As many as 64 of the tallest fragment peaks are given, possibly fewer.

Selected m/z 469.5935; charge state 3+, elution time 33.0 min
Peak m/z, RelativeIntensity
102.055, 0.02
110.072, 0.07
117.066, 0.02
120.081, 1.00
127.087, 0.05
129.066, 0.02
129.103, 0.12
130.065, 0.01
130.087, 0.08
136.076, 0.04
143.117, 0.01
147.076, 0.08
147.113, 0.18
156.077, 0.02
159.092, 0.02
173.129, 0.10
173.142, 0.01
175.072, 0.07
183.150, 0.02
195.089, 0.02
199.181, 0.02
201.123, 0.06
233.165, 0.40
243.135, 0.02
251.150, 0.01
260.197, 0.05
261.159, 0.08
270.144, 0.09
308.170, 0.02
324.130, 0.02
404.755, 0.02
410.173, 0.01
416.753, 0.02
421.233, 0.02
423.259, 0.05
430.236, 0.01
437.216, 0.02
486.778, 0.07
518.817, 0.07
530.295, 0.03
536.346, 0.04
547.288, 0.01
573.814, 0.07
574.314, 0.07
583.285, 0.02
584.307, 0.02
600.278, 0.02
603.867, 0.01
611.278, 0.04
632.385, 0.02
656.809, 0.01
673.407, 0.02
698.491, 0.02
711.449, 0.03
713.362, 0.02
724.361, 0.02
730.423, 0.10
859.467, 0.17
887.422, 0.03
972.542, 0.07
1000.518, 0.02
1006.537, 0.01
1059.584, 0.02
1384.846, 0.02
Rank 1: FLSSLEGHIYLK (confidence 0.99)
Modified residues: none; Molecular formula: C67H103N15O18; Calculated monoisotopic mass: 1405.7606 Da; Matched intensity: 81%; Backbone bonds with an ion: 10 of 11; Source protein: Anillin (ANLN, Q9NQW6); Organism: Homo sapiens; Order not shown by the fragments: F1-L2
Ions assigned: immonium E (102.06), immonium H (110.07), immonium F (120.08), y1-18 (129.10), y1-17 (130.09), immonium Y (136.08), SS-28 internal (147.08), y1 (147.11), LS-28 internal (173.13), SS internal (175.07), GH internal (195.09), LS internal (201.12), a2 (233.17), LE internal (243.14), HI internal (251.15), y2 (260.20), b2 (261.16), GHI internal (308.17), EGH internal (324.13), y7-18(2+) (421.23), y3 (423.26), y7(2+) (430.24), LEGH internal (437.22), y8(2+) (486.78), y9(2+) (530.30), y4 (536.35), y10(2+) (573.81), y10(2+) isotope (574.31), y5 (673.41), y6 (730.42), y7 (859.47), y8 (972.54), y9 (1059.58)

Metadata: Origin (species): Homo sapiens. Conditions of this sample: run type: fraction series; strain: Hep3B; material: cells; health: hepatocellular carcinoma; method: Q Exactive, data-dependent LC-MS/MS; fraction: fraction 16. Fragmentation type: HCD.